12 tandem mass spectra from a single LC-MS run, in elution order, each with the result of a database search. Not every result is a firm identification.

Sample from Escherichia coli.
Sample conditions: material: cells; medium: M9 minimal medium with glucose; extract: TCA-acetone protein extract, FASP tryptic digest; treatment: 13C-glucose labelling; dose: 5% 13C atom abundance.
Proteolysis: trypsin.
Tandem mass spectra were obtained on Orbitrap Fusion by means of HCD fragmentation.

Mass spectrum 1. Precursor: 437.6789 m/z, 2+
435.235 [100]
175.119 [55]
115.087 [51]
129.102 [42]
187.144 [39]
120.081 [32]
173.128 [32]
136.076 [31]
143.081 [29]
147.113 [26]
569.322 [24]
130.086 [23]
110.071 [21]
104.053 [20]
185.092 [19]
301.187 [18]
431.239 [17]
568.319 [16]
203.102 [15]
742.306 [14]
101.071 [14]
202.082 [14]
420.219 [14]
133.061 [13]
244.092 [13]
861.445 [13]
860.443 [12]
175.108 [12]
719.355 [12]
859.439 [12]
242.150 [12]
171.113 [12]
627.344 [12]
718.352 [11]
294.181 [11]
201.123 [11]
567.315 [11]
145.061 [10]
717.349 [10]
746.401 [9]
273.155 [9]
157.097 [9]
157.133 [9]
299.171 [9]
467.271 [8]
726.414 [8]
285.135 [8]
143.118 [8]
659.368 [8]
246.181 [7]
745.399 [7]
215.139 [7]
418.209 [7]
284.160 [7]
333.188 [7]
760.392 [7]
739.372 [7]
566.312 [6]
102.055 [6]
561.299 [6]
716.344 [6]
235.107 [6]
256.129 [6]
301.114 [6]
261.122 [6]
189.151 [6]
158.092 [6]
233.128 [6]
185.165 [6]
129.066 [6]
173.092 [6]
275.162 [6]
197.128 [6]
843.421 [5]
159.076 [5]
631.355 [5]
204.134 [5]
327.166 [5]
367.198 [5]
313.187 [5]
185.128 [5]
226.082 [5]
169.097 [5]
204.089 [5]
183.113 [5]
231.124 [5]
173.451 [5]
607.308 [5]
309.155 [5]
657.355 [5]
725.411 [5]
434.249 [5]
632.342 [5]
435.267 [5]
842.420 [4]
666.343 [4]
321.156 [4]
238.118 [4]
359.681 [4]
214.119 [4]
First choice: no confident match
Observed mass: 873.343 Da

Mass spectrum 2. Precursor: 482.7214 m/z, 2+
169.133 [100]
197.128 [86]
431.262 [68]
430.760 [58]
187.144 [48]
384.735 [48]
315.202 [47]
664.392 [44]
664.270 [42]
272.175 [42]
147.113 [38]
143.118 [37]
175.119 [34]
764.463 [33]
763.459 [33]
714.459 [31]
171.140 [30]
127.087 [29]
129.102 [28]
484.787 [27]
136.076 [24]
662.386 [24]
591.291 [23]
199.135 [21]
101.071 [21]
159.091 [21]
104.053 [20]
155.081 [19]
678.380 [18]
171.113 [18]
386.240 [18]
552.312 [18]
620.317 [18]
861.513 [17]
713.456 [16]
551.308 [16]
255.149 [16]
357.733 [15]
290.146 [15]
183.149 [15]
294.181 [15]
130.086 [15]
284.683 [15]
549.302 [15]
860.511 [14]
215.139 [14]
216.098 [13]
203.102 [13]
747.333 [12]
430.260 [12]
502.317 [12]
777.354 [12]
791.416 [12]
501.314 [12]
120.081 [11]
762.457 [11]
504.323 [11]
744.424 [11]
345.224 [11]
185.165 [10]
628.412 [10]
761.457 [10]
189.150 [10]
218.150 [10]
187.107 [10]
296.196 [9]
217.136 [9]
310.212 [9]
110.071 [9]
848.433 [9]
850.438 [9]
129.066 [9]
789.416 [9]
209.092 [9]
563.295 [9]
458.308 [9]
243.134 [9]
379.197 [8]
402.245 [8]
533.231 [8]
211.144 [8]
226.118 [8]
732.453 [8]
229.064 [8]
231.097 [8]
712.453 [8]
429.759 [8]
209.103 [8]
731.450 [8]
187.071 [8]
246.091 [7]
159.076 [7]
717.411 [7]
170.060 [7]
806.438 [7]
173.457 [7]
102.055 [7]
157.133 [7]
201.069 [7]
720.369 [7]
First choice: WIMQDDR with an M+1 precursor
Est. probability: 85%
Other possibilities: none
Backbone bonds with an ion: 5 of 6
Protein: Probable endonuclease 4 (nfo, P0A6C2)
Observed mass: 963.428 Da (M+1 peak)
Residues the ladder does not order: Q4-D5
Explained peaks:
m/z 101.071: imm Q
m/z 104.053: imm M
m/z 159.091: imm W
m/z 175.119: y1
m/z 272.175: a2
m/z 290.146: y2
m/z 533.231: y4
m/z 664.270: y5
m/z 777.354: y6

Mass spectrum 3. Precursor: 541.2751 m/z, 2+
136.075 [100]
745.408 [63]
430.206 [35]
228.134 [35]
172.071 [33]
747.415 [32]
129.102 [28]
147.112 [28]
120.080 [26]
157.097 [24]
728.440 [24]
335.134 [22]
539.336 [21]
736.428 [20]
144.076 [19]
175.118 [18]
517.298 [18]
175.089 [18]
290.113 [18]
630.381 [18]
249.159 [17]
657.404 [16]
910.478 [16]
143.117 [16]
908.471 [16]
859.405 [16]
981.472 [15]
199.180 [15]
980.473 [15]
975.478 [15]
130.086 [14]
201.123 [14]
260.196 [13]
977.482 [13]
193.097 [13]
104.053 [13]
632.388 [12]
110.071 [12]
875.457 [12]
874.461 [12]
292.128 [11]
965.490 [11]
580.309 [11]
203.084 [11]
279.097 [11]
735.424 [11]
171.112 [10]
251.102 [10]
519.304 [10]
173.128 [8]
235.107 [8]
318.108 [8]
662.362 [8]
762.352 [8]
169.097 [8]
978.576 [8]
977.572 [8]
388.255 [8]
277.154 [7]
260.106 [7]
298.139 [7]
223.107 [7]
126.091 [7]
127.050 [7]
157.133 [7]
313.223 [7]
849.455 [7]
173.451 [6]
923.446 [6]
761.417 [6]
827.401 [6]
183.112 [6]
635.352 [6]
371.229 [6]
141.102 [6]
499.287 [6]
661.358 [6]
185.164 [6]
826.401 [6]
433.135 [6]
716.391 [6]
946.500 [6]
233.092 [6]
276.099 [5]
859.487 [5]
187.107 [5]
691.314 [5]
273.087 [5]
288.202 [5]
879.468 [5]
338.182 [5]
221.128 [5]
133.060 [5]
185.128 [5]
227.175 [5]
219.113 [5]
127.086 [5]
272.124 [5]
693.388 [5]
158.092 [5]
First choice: NGYDLEQLK with an M+2 precursor
Est. probability: 99%
Other possibilities: none
Backbone bonds with an ion: 8 of 8
Protein: Imidazole glycerol phosphate synthase subunit HisF (hisF, P60665)
Observed mass: 1080.536 Da (M+2 peak)
Residues the ladder does not order: none
Explained peaks:
m/z 129.102: y1-H2O
m/z 130.086: y1-NH3
m/z 136.075: imm Y
m/z 144.076: a2
m/z 147.112: y1
m/z 172.071: b2
m/z 260.196: y2
m/z 318.108: b3-NH3
m/z 335.134: b3
m/z 371.229: y3-NH3
m/z 388.255: y3
m/z 433.135: b4-NH3
m/z 499.287: y4-H2O
m/z 517.298: y4
m/z 630.381: y5
m/z 745.408: y6
m/z 908.471: y7
m/z 965.490: y8

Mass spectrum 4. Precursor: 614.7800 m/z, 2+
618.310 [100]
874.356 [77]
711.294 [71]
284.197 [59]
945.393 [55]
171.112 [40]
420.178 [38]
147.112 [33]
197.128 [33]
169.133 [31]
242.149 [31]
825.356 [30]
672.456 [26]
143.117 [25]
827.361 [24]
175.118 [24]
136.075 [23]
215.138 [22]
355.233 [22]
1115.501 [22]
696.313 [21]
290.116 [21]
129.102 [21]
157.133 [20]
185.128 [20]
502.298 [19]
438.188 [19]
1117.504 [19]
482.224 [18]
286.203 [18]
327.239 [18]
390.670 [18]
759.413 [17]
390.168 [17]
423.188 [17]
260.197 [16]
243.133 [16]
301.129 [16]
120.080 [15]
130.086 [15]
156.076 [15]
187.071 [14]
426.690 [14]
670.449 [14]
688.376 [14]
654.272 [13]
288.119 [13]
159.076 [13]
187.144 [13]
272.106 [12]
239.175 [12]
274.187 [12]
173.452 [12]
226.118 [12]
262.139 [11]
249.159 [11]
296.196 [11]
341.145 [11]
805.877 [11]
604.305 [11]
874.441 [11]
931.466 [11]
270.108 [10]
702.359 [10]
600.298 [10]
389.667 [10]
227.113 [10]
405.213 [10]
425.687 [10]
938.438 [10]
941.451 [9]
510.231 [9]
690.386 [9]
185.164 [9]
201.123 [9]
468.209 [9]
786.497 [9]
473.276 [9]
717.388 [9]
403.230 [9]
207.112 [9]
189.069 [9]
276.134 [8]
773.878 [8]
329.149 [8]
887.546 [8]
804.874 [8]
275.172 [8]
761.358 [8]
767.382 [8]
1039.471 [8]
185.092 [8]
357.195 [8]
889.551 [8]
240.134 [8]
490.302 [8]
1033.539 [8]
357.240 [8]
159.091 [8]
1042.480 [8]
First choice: MGTIEWM[Oxidation]STR with an M+1 precursor
Est. probability: 90%
Other possibilities: none
Backbone bonds with an ion: 6 of 9
Protein: Pyruvate dehydrogenase [ubiquinone] (poxB, P07003)
Observed mass: 1227.545 Da (M+1 peak)
Residues the ladder does not order: M1-G2, M7-T9
Explained peaks:
m/z 159.091: imm W
m/z 175.118: y1
m/z 189.069: b2
m/z 272.106: b3-H2O
m/z 290.116: b3
m/z 510.231: y4
m/z 696.313: y5
m/z 761.358: y6-CH4SO
m/z 825.356: y6
m/z 874.441: y7-CH4SO
m/z 938.438: y7

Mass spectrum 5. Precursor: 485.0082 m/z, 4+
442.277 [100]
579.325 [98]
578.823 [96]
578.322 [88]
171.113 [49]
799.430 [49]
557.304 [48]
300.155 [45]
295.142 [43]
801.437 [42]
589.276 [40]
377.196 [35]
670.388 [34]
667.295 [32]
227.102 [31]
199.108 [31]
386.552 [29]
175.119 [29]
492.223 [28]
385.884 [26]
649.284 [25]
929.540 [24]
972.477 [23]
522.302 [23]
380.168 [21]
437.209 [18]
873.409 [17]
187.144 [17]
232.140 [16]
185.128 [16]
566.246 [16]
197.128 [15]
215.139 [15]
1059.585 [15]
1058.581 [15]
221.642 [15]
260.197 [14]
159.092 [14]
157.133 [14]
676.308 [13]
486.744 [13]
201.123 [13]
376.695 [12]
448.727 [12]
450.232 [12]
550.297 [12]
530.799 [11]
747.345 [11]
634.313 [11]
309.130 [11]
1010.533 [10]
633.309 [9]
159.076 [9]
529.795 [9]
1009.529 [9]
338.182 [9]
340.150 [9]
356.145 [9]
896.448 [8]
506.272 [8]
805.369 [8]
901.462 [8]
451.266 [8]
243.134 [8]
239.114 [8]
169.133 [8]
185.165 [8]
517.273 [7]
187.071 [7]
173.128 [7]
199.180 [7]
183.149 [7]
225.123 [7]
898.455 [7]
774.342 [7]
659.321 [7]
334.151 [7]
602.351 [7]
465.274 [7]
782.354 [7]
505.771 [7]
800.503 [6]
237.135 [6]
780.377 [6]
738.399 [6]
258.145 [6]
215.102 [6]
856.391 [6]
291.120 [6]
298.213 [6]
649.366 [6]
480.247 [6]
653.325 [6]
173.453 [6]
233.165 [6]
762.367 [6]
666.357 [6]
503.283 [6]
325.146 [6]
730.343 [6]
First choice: GNHAWTLPEESSRPIIK with an M+2 precursor
Est. probability: 99%
Other possibilities: none
Backbone bonds with an ion: 10 of 16
Protein: 1-deoxyxylulose-5-phosphate synthase YajO (yajO, P77735)
Observed mass: 1936.004 Da (M+2 peak)
Residues the ladder does not order: G1-H3, S11-P14, I16-K17
Explained peaks:
m/z 159.092: imm W
m/z 187.144: y3 2+
m/z 260.197: y2
m/z 291.120: b3-H2O
m/z 309.130: b3
m/z 325.146: b6-H2O 2+
m/z 334.151: b6 2+
m/z 356.145: internal-PEE
m/z 380.168: b4
m/z 385.884: y10 3+
m/z 465.274: y8 2+
m/z 480.247: p-NH3 4+
m/z 529.795: y9 2+
m/z 566.246: b5
m/z 578.322: y10 2+
m/z 578.823: y10 2+ M+1
m/z 579.325: y10 2+ M+2
m/z 649.284: b6-H2O
m/z 667.295: b6
m/z 762.367: b7-H2O
m/z 780.377: b7
m/z 800.503: y7
m/z 929.540: y8
m/z 1058.581: y9
m/z 1059.585: y9 M+1

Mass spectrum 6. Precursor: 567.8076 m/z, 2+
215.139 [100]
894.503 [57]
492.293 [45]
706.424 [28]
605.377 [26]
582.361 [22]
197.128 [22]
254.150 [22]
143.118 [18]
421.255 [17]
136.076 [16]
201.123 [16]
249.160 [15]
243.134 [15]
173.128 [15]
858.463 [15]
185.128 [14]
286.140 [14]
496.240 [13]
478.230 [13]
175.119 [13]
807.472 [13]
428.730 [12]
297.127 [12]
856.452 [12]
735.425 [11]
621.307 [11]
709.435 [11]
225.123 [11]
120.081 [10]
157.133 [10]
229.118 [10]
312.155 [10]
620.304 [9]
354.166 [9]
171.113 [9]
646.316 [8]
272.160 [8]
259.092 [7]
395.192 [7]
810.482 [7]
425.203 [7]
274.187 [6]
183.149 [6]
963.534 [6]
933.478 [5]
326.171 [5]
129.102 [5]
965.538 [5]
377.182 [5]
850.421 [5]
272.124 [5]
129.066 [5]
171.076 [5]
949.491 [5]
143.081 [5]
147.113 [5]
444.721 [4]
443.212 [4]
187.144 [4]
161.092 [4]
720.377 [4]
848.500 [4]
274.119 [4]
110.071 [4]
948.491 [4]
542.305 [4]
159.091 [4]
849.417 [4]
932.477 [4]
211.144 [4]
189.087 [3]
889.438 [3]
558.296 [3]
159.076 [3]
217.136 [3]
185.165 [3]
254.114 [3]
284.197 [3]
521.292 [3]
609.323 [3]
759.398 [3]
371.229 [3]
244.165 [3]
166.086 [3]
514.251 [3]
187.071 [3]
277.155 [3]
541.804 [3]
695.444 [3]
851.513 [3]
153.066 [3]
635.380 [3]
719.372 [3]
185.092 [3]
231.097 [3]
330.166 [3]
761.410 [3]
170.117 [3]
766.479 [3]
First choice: IYPLDLENR with an M+2 precursor
Est. probability: 40%
Other possibilities: none
Observed mass: 1133.601 Da (M+2 peak)
Explained peaks:
m/z 136.076: imm Y
m/z 175.119: y1
m/z 249.160: a2
m/z 277.155: b2
m/z 428.730: y7 2+
m/z 558.296: p-NH3 2+
m/z 646.316: y5
m/z 759.398: y6
m/z 856.452: y7

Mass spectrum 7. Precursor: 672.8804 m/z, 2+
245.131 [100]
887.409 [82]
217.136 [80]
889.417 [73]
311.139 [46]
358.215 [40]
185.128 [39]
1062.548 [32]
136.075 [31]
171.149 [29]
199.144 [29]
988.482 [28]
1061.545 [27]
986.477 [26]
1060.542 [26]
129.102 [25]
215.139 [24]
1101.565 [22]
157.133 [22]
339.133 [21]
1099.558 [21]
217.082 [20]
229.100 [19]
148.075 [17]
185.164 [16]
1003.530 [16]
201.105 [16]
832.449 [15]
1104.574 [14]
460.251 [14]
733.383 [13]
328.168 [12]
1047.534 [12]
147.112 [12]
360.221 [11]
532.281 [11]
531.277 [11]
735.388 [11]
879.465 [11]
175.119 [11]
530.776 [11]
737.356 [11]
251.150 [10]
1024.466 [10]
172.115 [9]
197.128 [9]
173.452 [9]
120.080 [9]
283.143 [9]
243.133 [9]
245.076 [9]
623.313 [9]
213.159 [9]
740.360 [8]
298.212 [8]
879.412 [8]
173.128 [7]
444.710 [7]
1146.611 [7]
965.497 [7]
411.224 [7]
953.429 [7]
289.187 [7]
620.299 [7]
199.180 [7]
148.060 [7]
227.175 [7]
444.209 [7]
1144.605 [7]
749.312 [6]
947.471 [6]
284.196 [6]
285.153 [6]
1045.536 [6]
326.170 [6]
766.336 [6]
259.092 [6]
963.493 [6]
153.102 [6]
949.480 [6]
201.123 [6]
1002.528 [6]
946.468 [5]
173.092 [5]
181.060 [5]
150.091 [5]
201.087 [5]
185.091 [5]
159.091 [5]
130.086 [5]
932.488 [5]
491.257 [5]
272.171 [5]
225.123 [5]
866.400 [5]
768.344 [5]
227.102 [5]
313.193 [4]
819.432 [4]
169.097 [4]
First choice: VVVVELEEEGIK with an M+2 precursor
Est. probability: 50%
Other possibilities: none
Observed mass: 1343.746 Da (M+2 peak)
Explained peaks:
m/z 129.102: y1-H2O
m/z 130.086: y1-NH3
m/z 147.112: y1
m/z 171.149: a2
m/z 199.144: b2
m/z 298.212: b3
m/z 946.468: y8
m/z 947.471: y8 M+1
m/z 1045.536: y9
m/z 1144.605: y10

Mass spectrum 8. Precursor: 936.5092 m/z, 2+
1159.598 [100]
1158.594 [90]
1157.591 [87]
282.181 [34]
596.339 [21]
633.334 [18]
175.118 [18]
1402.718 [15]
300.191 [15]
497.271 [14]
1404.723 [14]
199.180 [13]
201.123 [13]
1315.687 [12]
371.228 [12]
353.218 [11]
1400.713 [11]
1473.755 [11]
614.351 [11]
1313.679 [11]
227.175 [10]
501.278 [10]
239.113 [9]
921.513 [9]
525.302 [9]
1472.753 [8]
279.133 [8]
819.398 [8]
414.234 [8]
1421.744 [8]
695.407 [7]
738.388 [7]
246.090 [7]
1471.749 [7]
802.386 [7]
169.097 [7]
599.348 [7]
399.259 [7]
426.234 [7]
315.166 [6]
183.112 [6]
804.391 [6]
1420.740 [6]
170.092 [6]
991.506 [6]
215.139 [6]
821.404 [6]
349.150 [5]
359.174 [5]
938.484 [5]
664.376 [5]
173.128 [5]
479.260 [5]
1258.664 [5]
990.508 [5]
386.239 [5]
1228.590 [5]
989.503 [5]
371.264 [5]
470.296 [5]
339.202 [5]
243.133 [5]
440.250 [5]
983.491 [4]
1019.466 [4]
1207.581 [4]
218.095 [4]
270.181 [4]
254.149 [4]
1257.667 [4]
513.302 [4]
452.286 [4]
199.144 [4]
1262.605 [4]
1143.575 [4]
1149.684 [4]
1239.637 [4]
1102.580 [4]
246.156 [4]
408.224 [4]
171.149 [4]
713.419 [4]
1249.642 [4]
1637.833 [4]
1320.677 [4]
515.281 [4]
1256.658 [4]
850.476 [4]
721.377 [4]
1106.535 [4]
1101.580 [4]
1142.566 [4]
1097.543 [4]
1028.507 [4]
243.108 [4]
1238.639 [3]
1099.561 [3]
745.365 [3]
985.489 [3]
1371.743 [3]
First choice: VTVVASGVPAGLGEPVFDR with an M+2 precursor
Est. probability: 99%
Other possibilities: none
Backbone bonds with an ion: 11 of 18
Protein: Chorismate synthase (aroC, P63610)
Observed mass: 1871.004 Da (M+2 peak)
Residues the ladder does not order: V1-T2, P9-A10, G11-L12, G13-E14, P15-D18
Explained peaks:
m/z 173.128: a2
m/z 175.118: y1
m/z 183.112: b2-H2O
m/z 201.123: b2
m/z 254.149: internal-GVP
m/z 270.181: internal-VVA
m/z 282.181: b3-H2O
m/z 300.191: b3
m/z 315.166: internal-VASG
m/z 339.202: internal-PAGL
m/z 371.228: internal-TVVA
m/z 371.264: a4
m/z 399.259: b4
m/z 452.286: b5-H2O
m/z 470.296: b5
m/z 596.339: b7-H2O
m/z 614.351: b7
m/z 633.334: y5
m/z 695.407: b8-H2O
m/z 713.419: b8
m/z 819.398: y7
m/z 989.503: y9
m/z 990.508: y9 M+1
m/z 991.506: y9 M+2
m/z 1157.591: y11
m/z 1158.594: y11 M+1
m/z 1159.598: y11 M+2
m/z 1238.639: y12-H2O
m/z 1239.637: y12-NH3
m/z 1256.658: y12
m/z 1257.667: y12 M+1
m/z 1258.664: y12 M+2
m/z 1313.679: y13
m/z 1400.713: y14
m/z 1471.749: y15
m/z 1472.753: y15 M+1
m/z 1473.755: y15 M+2

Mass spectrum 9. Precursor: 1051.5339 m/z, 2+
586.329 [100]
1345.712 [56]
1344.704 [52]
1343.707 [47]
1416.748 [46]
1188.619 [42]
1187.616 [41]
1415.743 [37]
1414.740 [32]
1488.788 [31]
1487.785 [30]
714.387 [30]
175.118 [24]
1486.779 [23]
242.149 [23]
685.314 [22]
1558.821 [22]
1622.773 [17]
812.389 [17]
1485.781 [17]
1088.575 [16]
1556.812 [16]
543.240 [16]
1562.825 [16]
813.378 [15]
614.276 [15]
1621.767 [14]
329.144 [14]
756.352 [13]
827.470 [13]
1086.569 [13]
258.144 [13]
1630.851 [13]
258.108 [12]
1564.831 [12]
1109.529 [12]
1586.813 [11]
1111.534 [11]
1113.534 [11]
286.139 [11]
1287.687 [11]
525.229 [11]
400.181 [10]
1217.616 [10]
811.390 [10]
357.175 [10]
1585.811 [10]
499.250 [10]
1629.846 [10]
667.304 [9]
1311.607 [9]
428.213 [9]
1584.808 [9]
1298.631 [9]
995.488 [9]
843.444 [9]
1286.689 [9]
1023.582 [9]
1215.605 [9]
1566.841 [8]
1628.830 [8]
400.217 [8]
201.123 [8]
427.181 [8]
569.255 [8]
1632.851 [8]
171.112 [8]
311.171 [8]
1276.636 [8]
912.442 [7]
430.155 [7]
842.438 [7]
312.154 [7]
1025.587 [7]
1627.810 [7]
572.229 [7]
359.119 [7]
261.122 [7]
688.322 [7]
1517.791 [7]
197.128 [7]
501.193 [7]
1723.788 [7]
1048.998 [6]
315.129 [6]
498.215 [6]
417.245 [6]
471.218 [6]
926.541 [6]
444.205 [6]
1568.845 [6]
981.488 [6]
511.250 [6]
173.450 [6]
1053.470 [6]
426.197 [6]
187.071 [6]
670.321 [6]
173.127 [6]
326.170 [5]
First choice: DGIDAAAAAGVTC[Carbamidomethyl]VIQPGGSIR with an M+3 precursor
Est. probability: 98%
Other possibilities: none
Backbone bonds with an ion: 13 of 21
Protein: Bifunctional purine biosynthesis protein PurH (purH, Q8X611)
Observed mass: 2101.053 Da (M+3 peak)
Residues the ladder does not order: D1-I3, D4-A6, P17-I21
Explained peaks:
m/z 175.118: y1
m/z 258.108: internal-DAA
m/z 258.144: a3
m/z 286.139: b3
m/z 329.144: internal-DAAA
m/z 357.175: internal-GIDA
m/z 525.229: b6-H2O
m/z 543.240: b6
m/z 586.329: y6
m/z 614.276: b7
m/z 667.304: b8-H2O
m/z 685.314: b8
m/z 714.387: y7
m/z 756.352: b9
m/z 813.378: b10
m/z 827.470: y8
m/z 912.442: b11
m/z 926.541: y9
m/z 1086.569: y10
m/z 1187.616: y11
m/z 1188.619: y11 M+1
m/z 1286.689: y12
m/z 1287.687: y12 M+1
m/z 1343.707: y13
m/z 1344.704: y13 M+1
m/z 1345.712: y13 M+2
m/z 1414.740: y14
m/z 1415.743: y14 M+1
m/z 1416.748: y14 M+2
m/z 1485.781: y15
m/z 1486.779: y15 M+1
m/z 1487.785: y15 M+2
m/z 1488.788: y15 M+3
m/z 1556.812: y16

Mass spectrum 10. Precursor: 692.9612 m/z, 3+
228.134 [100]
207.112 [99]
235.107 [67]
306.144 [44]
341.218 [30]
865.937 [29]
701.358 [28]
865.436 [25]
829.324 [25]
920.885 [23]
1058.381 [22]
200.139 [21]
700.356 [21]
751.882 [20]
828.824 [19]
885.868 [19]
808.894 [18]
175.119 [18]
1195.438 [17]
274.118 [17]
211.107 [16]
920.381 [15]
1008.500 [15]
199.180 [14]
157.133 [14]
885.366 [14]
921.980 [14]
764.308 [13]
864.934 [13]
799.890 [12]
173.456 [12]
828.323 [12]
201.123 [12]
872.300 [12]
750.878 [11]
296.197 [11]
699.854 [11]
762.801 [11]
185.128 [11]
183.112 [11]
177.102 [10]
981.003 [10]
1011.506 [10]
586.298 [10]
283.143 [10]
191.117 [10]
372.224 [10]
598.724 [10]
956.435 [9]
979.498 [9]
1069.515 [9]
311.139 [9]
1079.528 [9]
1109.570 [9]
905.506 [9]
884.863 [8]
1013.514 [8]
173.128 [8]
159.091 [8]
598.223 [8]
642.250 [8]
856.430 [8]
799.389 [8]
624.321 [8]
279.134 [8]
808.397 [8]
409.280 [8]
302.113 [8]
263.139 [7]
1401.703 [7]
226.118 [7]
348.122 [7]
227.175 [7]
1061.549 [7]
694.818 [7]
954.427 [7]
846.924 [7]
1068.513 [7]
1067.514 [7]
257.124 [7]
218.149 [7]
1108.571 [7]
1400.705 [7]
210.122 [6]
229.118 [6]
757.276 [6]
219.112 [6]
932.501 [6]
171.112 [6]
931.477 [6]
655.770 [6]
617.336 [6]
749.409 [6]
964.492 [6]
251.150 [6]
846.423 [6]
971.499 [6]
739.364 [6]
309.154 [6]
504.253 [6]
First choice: AYALMTDIHWDDC[Carbamidomethyl]FC[Carbamidomethyl]R with an M+3 precursor
Est. probability: 99%
Other possibilities: none
Backbone bonds with an ion: 10 of 15
Protein: Phosphoribosylamine--glycine ligase (purD, Q8X612)
Observed mass: 2075.862 Da (M+3 peak)
Residues the ladder does not order: A1-Y2, T6-I8, C13-C15
Explained peaks:
m/z 159.091: imm W
m/z 175.119: y1
m/z 207.112: a2
m/z 235.107: b2
m/z 306.144: b3
m/z 348.122: internal-MTD
m/z 598.223: y8 2+
m/z 598.724: y8 2+ M+1
m/z 642.250: y4
m/z 757.276: y5
m/z 762.801: y11 2+
m/z 828.323: y12 2+
m/z 828.824: y12 2+ M+1
m/z 829.324: y12 2+ M+2
m/z 872.300: y6
m/z 884.863: y13 2+
m/z 885.366: y13 2+ M+1
m/z 885.868: y13 2+ M+2
m/z 920.381: y14 2+
m/z 920.885: y14 2+ M+1
m/z 1058.381: y7
m/z 1195.438: y8

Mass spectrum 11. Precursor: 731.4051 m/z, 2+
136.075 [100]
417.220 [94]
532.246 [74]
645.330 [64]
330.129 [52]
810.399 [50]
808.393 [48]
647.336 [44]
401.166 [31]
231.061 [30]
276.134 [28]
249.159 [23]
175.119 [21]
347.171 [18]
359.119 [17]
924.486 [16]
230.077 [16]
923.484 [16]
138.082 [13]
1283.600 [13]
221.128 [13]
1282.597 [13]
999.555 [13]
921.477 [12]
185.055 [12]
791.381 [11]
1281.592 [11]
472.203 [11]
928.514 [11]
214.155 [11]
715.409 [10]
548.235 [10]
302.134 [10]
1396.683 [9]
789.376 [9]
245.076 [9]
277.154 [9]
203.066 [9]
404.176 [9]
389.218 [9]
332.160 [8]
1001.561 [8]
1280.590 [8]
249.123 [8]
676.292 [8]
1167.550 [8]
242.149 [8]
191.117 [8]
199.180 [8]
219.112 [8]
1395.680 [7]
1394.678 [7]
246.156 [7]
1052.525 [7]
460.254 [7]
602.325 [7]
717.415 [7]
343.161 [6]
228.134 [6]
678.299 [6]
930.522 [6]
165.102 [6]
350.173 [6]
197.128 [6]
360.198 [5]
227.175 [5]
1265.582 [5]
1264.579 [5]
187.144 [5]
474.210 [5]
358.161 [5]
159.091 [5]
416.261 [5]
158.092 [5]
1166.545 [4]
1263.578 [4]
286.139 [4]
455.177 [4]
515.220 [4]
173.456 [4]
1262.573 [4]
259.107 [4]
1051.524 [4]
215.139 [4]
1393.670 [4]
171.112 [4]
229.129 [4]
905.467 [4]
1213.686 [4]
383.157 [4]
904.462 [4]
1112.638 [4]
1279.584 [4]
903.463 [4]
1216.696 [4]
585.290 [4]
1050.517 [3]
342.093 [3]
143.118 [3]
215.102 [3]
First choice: TFTIANVIADLQR
Est. probability: 85%
Other possibilities: none
Backbone bonds with an ion: 8 of 12
Protein: UvrABC system protein B (uvrB, P0A8F9)
Observed mass: 1460.796 Da
Residues the ladder does not order: T1-F2, N6-V7, A9-D10, L11-Q12
Explained peaks:
m/z 158.092: y1-NH3
m/z 175.119: y1
m/z 221.128: a2
m/z 249.123: b2
m/z 332.160: b3-H2O
m/z 350.173: b3
m/z 416.261: y3
m/z 602.325: y5
m/z 715.409: y6
m/z 928.514: y8
m/z 999.555: y9
m/z 1112.638: y10
m/z 1213.686: y11

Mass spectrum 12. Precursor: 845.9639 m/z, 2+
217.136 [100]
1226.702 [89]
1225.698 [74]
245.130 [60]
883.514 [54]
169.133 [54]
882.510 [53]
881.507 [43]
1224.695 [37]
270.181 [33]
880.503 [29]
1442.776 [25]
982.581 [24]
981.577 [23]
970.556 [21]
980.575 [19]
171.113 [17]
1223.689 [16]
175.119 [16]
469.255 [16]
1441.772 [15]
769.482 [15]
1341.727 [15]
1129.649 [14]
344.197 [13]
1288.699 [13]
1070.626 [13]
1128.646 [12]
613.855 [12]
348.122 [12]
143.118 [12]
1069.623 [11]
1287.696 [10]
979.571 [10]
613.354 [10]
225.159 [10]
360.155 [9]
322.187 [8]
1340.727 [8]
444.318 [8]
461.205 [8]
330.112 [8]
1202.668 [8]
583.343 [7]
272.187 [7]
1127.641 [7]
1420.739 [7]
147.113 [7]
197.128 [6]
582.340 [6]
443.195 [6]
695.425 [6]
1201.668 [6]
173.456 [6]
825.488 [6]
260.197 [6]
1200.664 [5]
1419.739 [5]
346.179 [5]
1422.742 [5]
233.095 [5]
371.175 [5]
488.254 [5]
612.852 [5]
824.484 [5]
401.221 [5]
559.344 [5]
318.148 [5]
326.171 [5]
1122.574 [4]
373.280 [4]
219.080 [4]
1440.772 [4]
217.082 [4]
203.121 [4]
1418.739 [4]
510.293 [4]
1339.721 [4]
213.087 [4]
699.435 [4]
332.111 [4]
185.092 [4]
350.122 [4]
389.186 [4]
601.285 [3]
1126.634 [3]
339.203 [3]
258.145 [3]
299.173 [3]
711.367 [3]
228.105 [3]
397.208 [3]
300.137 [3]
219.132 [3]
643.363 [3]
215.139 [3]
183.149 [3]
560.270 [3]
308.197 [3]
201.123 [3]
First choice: GLVMSMVSNPIDALLK with an M+3 precursor
Est. probability: 99%
Other possibilities: none
Backbone bonds with an ion: 12 of 15
Protein: Serine/threonine transporter SstT (sstT, P0AGE5)
Observed mass: 1689.913 Da (M+3 peak)
Residues the ladder does not order: G1-L2, S8-N9, P10-I11
Explained peaks:
m/z 143.118: a2
m/z 147.113: y1
m/z 171.113: b2
m/z 260.197: y2
m/z 270.181: b3
m/z 373.280: y3
m/z 401.221: b4
m/z 444.318: y4
m/z 488.254: b5
m/z 559.344: y5
m/z 601.285: b6-H2O
m/z 769.482: y7
m/z 970.556: y9
m/z 1069.623: y10
m/z 1070.626: y10 M+1
m/z 1200.664: y11
m/z 1201.668: y11 M+1
m/z 1202.668: y11 M+2
m/z 1287.696: y12
m/z 1288.699: y12 M+1
m/z 1418.739: y13
m/z 1419.739: y13 M+1
m/z 1420.739: y13 M+2